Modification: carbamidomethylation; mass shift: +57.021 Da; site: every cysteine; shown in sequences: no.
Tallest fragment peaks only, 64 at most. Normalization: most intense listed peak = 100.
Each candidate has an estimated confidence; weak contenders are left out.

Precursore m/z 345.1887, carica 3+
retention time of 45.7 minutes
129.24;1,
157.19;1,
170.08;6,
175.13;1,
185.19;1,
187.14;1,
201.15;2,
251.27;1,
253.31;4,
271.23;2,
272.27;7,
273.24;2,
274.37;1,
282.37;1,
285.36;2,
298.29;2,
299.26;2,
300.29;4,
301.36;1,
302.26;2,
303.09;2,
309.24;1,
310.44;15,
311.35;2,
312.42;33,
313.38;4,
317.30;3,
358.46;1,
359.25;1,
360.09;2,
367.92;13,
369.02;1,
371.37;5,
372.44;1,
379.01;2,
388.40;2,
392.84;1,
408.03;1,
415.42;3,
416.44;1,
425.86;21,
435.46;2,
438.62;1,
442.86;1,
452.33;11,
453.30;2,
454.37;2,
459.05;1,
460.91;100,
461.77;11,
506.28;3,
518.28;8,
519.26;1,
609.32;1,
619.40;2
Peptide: IWDLACKK (prob. 0.99)
Mods: only the fixed ones | Chemical formula: C47H76N12O12S | Calculated monoisotopic mass: 1032.5426 Da | Bonds covered: 4 of 7 | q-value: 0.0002 | Protein's organism: Drosophila melanogaster | Order taken from the database: A5-K8
Matched peaks: 272.27 (a2); 310.44 (y5 2+); 367.92 (y6 2+); 371.37 (b6-H2O 2+); 415.42 (b3); 416.44 (b3 13C); 460.91 (y7 2+); 506.28 (y4); 619.40 (y5)

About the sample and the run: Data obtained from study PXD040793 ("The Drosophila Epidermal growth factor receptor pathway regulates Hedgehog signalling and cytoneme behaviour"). Sample organism: Drosophila melanogaster. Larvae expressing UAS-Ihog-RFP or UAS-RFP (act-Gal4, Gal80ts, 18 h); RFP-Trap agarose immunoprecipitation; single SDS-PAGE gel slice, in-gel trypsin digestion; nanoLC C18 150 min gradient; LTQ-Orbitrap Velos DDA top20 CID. The sample: material: whole larvae; genotype: act-Gal4, Gal80ts > UAS-Ihog-RFP; treatment: RFP-Trap pull-down of Ihog-RFP; time: 18 h transgene expression; extract: RFP-Trap immunoprecipitate. Peptides were produced with trypsin as the protease. Instrument = LTQ Orbitrap Velos; fragmentation = CID. MS2 resolution: low (0.5 m/z tolerance).